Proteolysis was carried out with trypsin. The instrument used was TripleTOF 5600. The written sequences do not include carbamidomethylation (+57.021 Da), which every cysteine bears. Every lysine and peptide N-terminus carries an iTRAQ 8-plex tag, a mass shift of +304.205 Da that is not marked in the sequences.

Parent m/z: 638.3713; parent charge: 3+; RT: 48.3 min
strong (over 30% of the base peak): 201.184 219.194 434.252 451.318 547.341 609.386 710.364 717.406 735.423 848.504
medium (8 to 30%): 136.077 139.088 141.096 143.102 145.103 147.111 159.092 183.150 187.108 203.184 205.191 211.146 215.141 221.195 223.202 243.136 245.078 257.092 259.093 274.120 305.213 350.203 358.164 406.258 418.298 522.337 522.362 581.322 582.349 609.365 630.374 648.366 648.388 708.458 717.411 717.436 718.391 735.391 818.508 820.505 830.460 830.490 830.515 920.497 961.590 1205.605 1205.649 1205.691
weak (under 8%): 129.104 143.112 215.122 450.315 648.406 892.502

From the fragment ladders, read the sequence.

Precursor (3+) at m/z 638.3713: neutral mass 1912.092 Da.

y ions, from the C-terminus, starting at water plus a proton (19.018):
y1 451.318: +432.300 = K(+304.21)
y2 522.362: +71.044 = A
y3 609.386: +87.024 = S
y4 708.458: +99.072 = V
What remains between the final y ion and the whole peptide (MH+)? 1204.64 = an open gap

Beginning at a proton (1.007), read the b ions from the N-terminus:
b1 434.252: +433.245 = E with the terminal +304.21
b2 547.341: +113.089 = L/I
b3 648.388: +101.047 = T
b4 735.423: +87.035 = S
b5 848.504: +113.081 = L/I
b6 961.590: +113.086 = L/I
b8 1205.649: +244.059 = a gap, perhaps D + E

Combined: ELTSLL<gap 244.059>VSAK. These steps give only the mass of each gap. Any L could be I.

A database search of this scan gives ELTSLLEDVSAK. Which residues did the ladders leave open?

Gap 244.059 -> ED (244.070)
The peptide's calculated mass is 1912.098 Da.

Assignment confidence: 99%
Identified fragments:
187.108  int. VS
215.141  int. LT
243.136  int. LE
245.078  int. ED
305.213  whole tag
358.164  int. LED
406.258  a1
434.252  b1
451.318  y1
522.362  y2
547.341  b2
609.386  y3
630.374  b3-H2O
648.388  b3
708.458  y4
717.411  b4-H2O
735.423  b4
820.505  a5
830.490  b5-H2O
848.504  b5
961.590  b6
1205.649  b8